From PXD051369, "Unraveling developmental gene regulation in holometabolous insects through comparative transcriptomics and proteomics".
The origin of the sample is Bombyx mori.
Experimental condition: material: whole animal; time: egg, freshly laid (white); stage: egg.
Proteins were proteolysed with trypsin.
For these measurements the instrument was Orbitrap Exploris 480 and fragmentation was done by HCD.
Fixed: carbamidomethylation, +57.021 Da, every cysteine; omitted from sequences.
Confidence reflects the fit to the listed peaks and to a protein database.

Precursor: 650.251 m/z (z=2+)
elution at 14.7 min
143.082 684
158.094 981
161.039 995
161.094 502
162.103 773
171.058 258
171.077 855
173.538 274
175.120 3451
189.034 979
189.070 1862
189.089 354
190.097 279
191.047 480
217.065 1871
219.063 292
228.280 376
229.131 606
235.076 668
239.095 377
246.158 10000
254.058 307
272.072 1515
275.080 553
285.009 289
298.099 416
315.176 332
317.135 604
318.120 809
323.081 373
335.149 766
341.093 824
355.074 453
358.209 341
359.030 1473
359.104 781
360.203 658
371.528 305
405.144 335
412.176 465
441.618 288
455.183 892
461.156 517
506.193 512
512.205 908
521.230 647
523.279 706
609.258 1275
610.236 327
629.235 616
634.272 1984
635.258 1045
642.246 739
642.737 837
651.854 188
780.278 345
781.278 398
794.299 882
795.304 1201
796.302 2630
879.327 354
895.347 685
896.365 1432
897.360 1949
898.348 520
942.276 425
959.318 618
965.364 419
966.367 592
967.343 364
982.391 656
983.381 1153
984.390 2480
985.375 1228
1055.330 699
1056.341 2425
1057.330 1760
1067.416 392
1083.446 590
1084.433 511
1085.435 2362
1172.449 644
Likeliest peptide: M[Oxidation]S[Dehydrated]TSTCNCNAR 0.60; else M[Oxidation]ST[Dehydrated]STCNCNAR 0.30
The doubt is over which residue is modified.
Ions assigned (top candidate):
158.09	y1-NH3
175.12	y1
189.07	a2
217.07	b2
229.13	y2-NH3
246.16	y2
318.12	b3
360.20	y3
405.14	b4
506.19	b5
634.27	y5
780.28	b7
794.30	y6
895.35	y7
965.36	y8-NH3
982.39	y8
1083.45	y9